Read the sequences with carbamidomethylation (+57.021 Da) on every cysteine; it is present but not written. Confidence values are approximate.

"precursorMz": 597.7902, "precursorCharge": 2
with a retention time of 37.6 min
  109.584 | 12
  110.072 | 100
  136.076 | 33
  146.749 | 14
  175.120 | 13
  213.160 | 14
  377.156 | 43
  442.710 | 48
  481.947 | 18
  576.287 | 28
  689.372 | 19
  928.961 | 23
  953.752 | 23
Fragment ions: 110.072 Imm-H, 175.120 y1, 377.156 b4, 576.287 y5, 689.372 y6
Assignment: [Gln->pyro-Glu]-QGAHELAGCLR (prob. 0.90)
Chemical formula: C49H79N17O16S; Theoretical neutral mass: 1193.5611 Da; Precursor error: +3.9 ppm; Intensity explained: 52%; Source protein: ABC transporter domain-containing protein (HMPREF9195_01190, A0AA87NQN7); Residues: 511-521; Residues the ladder does not order: Q1-H4, A7-L10

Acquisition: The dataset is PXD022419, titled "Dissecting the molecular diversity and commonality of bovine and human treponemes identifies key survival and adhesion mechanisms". The sample: material: cell pellet. Peptides were generated by digestion with trypsin. The experiment used Q Exactive as its mass spectrometer.